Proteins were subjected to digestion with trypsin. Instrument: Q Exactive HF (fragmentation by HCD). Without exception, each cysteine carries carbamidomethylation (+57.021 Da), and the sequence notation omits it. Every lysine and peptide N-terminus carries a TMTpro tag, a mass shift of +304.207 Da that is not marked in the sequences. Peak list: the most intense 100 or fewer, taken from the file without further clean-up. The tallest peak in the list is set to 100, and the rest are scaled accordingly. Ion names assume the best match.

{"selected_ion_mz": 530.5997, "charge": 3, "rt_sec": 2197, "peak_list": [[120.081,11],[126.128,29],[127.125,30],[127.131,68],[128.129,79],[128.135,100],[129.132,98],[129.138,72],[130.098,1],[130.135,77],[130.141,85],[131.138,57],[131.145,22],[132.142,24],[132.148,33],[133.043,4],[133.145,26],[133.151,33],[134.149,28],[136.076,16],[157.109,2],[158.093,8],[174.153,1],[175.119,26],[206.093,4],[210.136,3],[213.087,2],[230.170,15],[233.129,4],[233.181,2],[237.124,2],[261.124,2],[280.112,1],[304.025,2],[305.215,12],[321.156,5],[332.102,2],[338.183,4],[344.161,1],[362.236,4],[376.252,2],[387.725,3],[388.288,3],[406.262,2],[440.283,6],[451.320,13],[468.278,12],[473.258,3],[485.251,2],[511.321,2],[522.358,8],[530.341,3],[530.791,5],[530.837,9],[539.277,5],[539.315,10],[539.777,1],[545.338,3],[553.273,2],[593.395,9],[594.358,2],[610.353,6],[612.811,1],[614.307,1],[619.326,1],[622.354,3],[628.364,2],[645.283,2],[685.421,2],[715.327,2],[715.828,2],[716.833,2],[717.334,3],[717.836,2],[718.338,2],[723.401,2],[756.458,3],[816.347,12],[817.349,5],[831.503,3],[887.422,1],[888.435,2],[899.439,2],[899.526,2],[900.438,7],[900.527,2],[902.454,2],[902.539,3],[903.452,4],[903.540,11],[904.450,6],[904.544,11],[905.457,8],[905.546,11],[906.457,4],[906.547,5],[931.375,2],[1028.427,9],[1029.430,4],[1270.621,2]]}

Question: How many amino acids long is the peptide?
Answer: The peptide is 10 residues long.

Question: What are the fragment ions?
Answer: y1 +R = 175.119, y2 +Y = 338.183, y3 +F = 485.251, y4 +C = 645.283, y6 +GN = 816.347, y7 +D = 931.375, y8 +P = 1028.427, b1 +T = 406.262, b4++ +RPD = 387.725, b6++ +GN = 473.258, b7++ +C = 553.273, y1-H2O = 157.109, y1-NH3 = 158.093, y2-NH3 = 321.156, b2-NH3 = 545.338, internal GNC = 332.102, immonium F = 120.081, immonium C(cam) = 133.043, immonium Y = 136.076, intact tag = 305.215, tag reporter = 126.128, tag reporter = 127.125, tag reporter = 127.131, tag reporter = 128.129, tag reporter = 128.135, tag reporter = 129.132, tag reporter = 129.138, tag reporter = 130.135, tag reporter = 130.141, tag reporter = 131.138, tag reporter = 131.145, tag reporter = 132.142, tag reporter = 132.148, tag reporter = 133.145, tag reporter = 133.151, tag reporter = 134.149, y6 iso1 = 817.349, y8 iso1 = 1029.430

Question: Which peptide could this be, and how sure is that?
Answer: TRPDGNCFYR 0.99